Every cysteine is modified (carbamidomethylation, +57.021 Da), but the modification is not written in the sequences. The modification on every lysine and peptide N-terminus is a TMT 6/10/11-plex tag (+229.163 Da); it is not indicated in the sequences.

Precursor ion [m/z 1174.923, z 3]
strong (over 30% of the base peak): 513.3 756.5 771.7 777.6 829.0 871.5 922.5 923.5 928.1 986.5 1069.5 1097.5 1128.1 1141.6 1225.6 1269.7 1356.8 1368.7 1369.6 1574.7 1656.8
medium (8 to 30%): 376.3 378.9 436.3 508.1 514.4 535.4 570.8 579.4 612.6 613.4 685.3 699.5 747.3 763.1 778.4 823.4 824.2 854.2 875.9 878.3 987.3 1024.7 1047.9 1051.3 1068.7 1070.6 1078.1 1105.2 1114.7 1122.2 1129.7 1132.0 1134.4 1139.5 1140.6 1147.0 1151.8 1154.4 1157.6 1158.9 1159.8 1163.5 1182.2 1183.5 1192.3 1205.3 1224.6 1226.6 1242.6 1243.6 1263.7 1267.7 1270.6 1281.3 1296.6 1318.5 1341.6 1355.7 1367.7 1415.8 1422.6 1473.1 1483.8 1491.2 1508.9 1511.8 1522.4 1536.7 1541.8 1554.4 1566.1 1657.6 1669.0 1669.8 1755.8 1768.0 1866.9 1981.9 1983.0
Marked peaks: y1 +K (376.3), y2 +H (513.3), y4 +SV (699.5), y5 +G (756.5), y5²⁺ (378.9), y6 +D (871.5), y6²⁺ (436.3), y7 +D (986.5), y8 +Q (1114.7), y9 +Q (1242.6), y10 +I (1355.7), y11 +W (1541.8), y11²⁺ (771.7), y12 +D (1656.8), y12²⁺ (829.0), y13 +V (1755.8), y13²⁺ (878.3), y14²⁺ +V (928.1), y17²⁺ +NAD (1078.1), y18²⁺ +V (1128.1), y19²⁺ +E (1192.3), y24²⁺ (1473.1), y26²⁺ +DA (1566.1), b2 +YD (508.1), b3 +A (579.4), b5 +PF (823.4), b6 +V (922.5), b7 +F (1069.5), b8 +A (1140.6), b9 +E (1269.7), b10 +V (1368.7), b12²⁺ +NA (777.6), b14 +DV (1768.0), b15 +V (1866.9), b16 +D (1981.9), b18²⁺ +WI (1141.6), b19²⁺ +Q (1205.3), b26²⁺ (1574.7), y8-NH3 (1097.5), y9-H2O (1224.6), y9-NH3 (1225.6), y2 M+1 (514.4), b5 M+1 (824.2), b6 M+1 (923.5), b7 M+1 (1070.6), y9-NH3 M+1 (1226.6), y9 M+1 (1243.6), b9 M+1 (1270.6), b10 M+1 (1369.6), y12 M+1 (1657.6), b16 M+1 (1983.0)
ID: YDAPFVFAEVNADVVDWIQQDDGSVHK
Assignment confidence: very strong, 99%
Next best: none found
Calculated mass: 3521.7509 Da; Matched intensity: 66%; Cleavages seen: 23 of 26; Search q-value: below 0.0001

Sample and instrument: The sample was sourced from Homo sapiens. Digestion: trypsin. Instrument used: Orbitrap Fusion. Fragmentation used: CID. Low-resolution MS/MS; allow 0.5 m/z on fragment masses.